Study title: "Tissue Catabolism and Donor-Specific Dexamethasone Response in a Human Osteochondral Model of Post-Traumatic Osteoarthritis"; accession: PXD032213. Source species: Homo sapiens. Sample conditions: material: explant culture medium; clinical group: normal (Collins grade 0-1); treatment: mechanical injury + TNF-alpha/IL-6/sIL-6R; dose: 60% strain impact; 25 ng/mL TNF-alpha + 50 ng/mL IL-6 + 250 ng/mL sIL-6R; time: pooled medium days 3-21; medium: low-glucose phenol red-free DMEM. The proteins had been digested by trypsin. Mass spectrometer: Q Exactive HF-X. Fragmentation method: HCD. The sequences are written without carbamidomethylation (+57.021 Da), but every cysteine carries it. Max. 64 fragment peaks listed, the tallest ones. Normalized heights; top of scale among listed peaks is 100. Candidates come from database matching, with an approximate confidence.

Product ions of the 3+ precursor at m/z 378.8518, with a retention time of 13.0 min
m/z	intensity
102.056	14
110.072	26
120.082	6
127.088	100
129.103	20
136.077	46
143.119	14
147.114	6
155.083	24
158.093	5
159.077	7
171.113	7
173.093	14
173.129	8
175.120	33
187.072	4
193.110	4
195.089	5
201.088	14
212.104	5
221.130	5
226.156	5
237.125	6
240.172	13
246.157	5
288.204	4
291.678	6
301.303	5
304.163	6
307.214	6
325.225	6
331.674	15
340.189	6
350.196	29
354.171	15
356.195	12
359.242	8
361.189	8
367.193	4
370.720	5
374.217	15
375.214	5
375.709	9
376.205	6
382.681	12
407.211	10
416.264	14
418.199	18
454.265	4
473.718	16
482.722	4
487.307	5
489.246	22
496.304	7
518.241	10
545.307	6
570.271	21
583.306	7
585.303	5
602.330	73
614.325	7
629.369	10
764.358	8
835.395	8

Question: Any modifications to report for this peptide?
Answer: No, none to report.

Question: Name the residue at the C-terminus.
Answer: Arginine, i.e. R.

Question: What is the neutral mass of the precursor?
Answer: The value is 1133.534 Da, the product of (m/z − 1.00728) and 3.

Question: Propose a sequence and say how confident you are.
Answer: VAEAGHYTMR
Confidence in the match: 0.99

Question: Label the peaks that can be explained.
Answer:
  175.120 y_1
  407.211 y_3
  570.271 y_4
  354.171 y_5²⁺
  764.358 y_6
  382.681 y_6²⁺
  835.395 y_7
  418.199 y_7²⁺
  482.722 y_8²⁺
  518.241 y_9²⁺
  171.113 b_2
  158.093 y_1-NH3
  473.718 y_8-H2O²⁺
  143.119 a_2
  102.056 imm(E)
  110.072 imm(H)
  136.077 imm(Y)

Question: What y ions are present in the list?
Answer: y1, y3, y4, y5, y6, y7, y8 and y9.